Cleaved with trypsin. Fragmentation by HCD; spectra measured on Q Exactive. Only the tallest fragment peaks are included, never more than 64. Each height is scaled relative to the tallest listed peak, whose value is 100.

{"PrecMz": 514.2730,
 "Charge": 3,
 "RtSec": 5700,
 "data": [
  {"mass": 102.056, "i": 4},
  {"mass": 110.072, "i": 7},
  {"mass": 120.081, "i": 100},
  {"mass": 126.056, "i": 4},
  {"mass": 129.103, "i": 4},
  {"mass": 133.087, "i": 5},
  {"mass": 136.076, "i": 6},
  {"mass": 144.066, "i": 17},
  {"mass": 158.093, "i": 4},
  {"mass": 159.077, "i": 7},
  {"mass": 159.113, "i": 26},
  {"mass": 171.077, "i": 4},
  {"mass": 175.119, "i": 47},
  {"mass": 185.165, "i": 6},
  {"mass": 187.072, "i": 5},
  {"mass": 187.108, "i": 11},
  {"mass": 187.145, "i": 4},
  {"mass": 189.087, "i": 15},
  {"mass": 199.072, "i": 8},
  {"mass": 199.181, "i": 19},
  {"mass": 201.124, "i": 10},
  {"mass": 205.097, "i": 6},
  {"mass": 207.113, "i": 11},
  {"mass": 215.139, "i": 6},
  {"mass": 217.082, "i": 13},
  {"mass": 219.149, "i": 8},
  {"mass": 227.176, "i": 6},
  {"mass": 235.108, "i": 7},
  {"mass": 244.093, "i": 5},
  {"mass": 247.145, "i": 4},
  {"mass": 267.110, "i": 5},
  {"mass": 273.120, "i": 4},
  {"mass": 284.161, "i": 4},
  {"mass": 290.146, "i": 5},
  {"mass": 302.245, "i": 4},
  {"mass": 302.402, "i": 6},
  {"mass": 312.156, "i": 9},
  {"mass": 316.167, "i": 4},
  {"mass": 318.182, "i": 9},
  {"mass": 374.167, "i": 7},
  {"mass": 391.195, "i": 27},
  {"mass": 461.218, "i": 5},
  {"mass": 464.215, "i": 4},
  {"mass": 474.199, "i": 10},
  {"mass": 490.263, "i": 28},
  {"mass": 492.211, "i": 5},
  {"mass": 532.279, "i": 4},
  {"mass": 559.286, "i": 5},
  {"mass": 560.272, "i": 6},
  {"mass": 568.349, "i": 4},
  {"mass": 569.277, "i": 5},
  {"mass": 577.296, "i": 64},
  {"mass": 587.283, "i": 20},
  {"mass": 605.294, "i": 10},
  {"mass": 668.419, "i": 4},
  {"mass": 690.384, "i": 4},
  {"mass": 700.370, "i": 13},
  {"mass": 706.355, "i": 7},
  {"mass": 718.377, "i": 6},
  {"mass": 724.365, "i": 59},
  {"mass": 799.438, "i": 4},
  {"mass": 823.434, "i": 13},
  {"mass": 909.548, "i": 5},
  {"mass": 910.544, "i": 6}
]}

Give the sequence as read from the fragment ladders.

Taking the precursor at m/z 514.2730 with its charge of 3+, we get a neutral mass of 1539.797 Da.

y series, read from the C-terminus, starting from water plus a proton (19.018):
y1 175.119: +156.101 = R
y2 290.146: +115.027 = D
y3 391.195: +101.049 = T
y4 490.263: +99.068 = V
y5 577.296: +87.033 = S
y6 724.365: +147.069 = F
y7 823.434: +99.069 = V
Last y ion to whole peptide (MH+): 717.37 = an unassigned stretch

Reading the b ions from the N-terminus, with a proton (1.007) as the start:
b2 159.077: +158.070 = a gap that could be A + S, or G + T
b(n) 492.211: +333.134 = a gap that could be F + W, or M(+15.99) + W
b(n) 605.294: +113.083 = L/I
b(n) 718.377: +113.083 = L/I

From these steps alone: [gap 158.070][gap 333.134]LLVFSVTDR. L stands for leucine or isoleucine, which have the same mass.

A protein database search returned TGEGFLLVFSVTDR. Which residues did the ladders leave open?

TG weighs 158.069, for the gap of 158.070.
EGF weighs 333.132, for the gap of 333.134.
The whole peptide comes to 1539.793 Da, against 1539.797 measured.

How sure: near certain
Fragment matches:
175.119  y1 +R
290.146  y2 +D
391.195  y3 +T
490.263  y4 +V
577.296  y5 +S
724.365  y6 +F
823.434  y7 +V
159.077  b2 +TG
492.211  b5 +EGF
605.294  b6 +L
718.377  b7 +L
158.093  y1-NH3
273.120  y2-NH3
374.167  y3-NH3
559.286  y5-H2O
560.272  y5-NH3
706.355  y6-H2O
474.199  b5-H2O
587.283  b6-H2O
700.370  b7-H2O
799.438  b8-H2O
464.215  a5
690.384  a7
159.113  internal-SV-CO
187.072  internal-GE
187.108  internal-SV
189.087  internal-TD-CO
199.072  internal-TD-H2O
199.181  internal-LL-CO
201.124  internal-VT
205.097  internal-GF
207.113  internal-FS-CO
217.082  internal-TD
219.149  internal-VF-CO
227.176  internal-LL
235.108  internal-FS
244.093  internal-GEG
247.145  internal-VF
318.182  internal-GFL
102.056  E immonium
120.081  F immonium